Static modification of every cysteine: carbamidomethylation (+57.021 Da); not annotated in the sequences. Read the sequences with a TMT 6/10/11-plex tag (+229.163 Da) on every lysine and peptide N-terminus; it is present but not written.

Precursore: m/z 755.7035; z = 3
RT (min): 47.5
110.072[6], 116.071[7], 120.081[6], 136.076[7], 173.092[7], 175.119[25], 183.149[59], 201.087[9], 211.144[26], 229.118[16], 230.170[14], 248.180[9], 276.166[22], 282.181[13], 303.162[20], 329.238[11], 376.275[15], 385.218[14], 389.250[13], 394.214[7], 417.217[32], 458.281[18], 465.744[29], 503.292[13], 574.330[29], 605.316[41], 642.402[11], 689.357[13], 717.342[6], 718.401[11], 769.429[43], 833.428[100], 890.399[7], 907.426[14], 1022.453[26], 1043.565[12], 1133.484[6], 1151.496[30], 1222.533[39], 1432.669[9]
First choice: VEM[Oxidation]LDPLAEDW[Dioxidation]DANLTR, probable
Mods: oxidation on M3 and dioxidation on W11 | Error: +2.3 ppm | Share of listed intensity explained: 79% | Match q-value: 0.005 | Measured neutral mass: 2264.089 Da | Residues whose order the peaks leave open: P6-L7
Ions assigned: 173.092: int. AE-CO, 175.119: y1, 183.149: int. PL-CO, 201.087: int. AE, 211.144: int. PL, 229.118: int. LD, 230.170: tag ion, 276.166: y2, 282.181: int. PLA, 329.238: b1, 389.250: y3, 458.281: b2, 503.292: y4, 574.330: y5, 605.316: b3, 689.357: y6, 718.401: b4, 769.429: b5-CH4SO, 833.428: b5, 890.399: y7-NH3, 907.426: y7, 1022.453: y8, 1043.565: b7, 1133.484: y9-H2O, 1151.496: y9, 1222.533: y10, 1432.669: y12

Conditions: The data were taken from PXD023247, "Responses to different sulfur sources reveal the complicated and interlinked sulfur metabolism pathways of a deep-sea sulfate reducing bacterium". The origin of the sample is Oceanidesulfovibrio marinus. Experimental condition: run type: fraction series; strain: CS1; material: cells. Proteins were digested with trypsin. Data were collected with HCD fragmentation on Q Exactive Plus.